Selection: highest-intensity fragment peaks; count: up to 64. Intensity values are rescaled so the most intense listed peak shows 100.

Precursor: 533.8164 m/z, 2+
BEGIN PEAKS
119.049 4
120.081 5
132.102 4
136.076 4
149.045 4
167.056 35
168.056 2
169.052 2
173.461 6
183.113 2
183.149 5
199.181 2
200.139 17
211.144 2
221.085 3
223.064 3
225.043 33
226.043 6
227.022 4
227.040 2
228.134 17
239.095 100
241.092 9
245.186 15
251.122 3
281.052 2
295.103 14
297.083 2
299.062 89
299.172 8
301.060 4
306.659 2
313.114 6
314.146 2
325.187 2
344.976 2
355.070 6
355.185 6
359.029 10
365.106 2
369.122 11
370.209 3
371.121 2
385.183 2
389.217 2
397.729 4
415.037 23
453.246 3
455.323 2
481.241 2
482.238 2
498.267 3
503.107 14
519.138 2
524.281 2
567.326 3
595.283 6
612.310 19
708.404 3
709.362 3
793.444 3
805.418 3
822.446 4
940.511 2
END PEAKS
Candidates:
1) NLAAGANPIIL - likely
2) NIAAGANPIIL - long shot
Observed mass: 1065.618 Da
Explained peaks (first sequence): b7 (612.310) | a2 (200.139) | b2 (228.134) | y2 (245.186) | b3 (299.172) | b7-NH3 (595.283) | y1 (132.102) | b9 (822.446) | b6 (498.267) | b4 (370.209) | b8 (709.362) | b9-NH3 (805.418) | b6-NH3 (481.241) | y4 (455.323)

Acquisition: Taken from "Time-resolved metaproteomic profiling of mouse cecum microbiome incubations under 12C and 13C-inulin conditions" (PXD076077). Proteins were digested with trypsin. The mass spectrometer used was Orbitrap Fusion, with HCD as the fragmentation method.